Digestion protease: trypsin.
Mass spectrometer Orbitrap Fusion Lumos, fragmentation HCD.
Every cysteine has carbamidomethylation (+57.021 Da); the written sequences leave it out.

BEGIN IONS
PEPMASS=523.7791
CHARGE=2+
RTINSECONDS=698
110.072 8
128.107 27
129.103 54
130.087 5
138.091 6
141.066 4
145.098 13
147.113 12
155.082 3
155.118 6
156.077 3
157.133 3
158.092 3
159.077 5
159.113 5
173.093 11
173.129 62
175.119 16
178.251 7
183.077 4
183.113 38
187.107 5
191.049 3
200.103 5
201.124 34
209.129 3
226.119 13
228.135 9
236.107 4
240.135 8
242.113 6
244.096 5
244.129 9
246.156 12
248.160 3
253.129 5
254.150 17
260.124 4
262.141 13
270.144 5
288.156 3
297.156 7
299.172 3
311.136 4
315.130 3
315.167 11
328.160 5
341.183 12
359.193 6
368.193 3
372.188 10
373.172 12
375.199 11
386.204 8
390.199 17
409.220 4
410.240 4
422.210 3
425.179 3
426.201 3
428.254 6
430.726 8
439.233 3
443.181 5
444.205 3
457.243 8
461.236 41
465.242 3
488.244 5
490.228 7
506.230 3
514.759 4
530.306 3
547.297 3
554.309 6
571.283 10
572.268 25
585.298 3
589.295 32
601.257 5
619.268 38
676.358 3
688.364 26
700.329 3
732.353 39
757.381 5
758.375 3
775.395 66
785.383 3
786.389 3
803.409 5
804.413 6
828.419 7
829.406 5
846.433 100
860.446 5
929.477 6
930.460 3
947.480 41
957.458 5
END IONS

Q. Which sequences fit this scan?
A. VTASVQAQDK
Confidence: 99%

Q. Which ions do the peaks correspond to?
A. 129.103 (y1-H2O); 130.087 (y1-NH3); 141.066 (AS-H2O internal); 145.098 (TA-CO internal); 147.113 (y1); 155.082 (TA-H2O internal); 159.077 (AS internal); 159.113 (SV-CO internal); 173.093 (TA internal); 173.129 (a2); 183.113 (b2-H2O); 187.107 (SV internal); 200.103 (QA internal); 201.124 (b2); 228.135 (VQ internal); 242.113 (TAS-H2O internal); 244.129 (y2-H2O); 254.150 (b3-H2O); 260.124 (TAS internal); 262.141 (y2); 299.172 (VQA internal); 315.130 (AQD internal); 328.160 (QAQ internal); 341.183 (b4-H2O); 359.193 (b4); 372.188 (y3-H2O); 373.172 (y3-NH3); 386.204 (ASVQ internal); 390.199 (y3); 444.205 (y4-NH3); 461.236 (y4); 465.242 (y9-H2O++); 571.283 (y5-H2O); 572.268 (y5-NH3); 589.295 (y5); 688.364 (y6); 757.381 (y7-H2O); 758.375 (y7-NH3); 775.395 (y7); 828.419 (y8-H2O); 829.406 (y8-NH3); 846.433 (y8); 929.477 (y9-H2O); 930.460 (y9-NH3); 947.480 (y9)
Likely also present: ADKIEDEAR/2 at m/z 523.76, with 175.119 (y1); 246.156 (y2); 315.167 (b3); 375.199 (y3); 428.254 (b4); 490.228 (y4); 619.268 (y5); 732.353 (y6); 860.446 (y7)